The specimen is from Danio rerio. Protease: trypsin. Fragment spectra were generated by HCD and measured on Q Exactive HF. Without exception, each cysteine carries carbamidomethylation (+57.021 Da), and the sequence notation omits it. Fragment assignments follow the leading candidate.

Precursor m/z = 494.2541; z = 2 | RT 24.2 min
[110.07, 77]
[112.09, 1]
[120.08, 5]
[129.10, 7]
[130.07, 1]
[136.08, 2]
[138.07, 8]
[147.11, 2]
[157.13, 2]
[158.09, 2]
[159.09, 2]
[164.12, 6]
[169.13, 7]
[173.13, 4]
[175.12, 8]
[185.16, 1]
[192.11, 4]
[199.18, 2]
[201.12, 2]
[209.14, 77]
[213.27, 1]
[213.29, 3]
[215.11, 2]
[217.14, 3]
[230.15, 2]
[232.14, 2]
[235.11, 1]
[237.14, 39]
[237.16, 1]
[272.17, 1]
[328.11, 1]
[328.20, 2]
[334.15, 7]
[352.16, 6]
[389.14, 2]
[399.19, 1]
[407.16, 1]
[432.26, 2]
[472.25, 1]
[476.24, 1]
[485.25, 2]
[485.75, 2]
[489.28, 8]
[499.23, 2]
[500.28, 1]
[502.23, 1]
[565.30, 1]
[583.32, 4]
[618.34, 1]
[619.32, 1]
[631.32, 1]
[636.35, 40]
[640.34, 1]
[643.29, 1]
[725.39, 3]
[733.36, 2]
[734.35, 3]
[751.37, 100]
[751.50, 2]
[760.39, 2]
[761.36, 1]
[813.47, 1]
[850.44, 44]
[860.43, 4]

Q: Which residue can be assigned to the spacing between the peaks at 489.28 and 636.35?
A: It works out to 147.07, which fits phenylalanine (F) (residue mass 147.07).

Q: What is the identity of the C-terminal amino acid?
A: That is arginine (R).

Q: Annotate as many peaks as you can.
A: 751.37 y7; 110.07 Imm-H; 209.14 a2; 850.44 y8; 636.35 y6; 237.14 b2; 489.28 y5; 175.12 y1; 334.15 b3-H2O; 352.16 b3; 120.08 Imm-F; 173.13 internal SL-CO; 734.35 y7-NH3; 158.09 y1-NH3; 328.20 y3-NH3; 733.36 y7-H2O; 232.14 y2; 215.11 y2-NH3; 485.75 p-H2O(2+) iso1; 201.12 internal SL; 485.25 p-H2O(2+); 499.23 b4; 432.26 y4; 407.16 internal DFGS; 112.09 Imm-R-NH3; 472.25 y5-NH3; 619.32 y6-NH3; 643.29 b6; 618.34 y6-H2O

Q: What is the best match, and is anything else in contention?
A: HVDFGSLGR, 99%

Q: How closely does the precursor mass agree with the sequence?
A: Calc. m/z 494.2540, error +0.3 ppm.

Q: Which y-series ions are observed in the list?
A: y1, y2, y4, y5, y6, y7 and y8.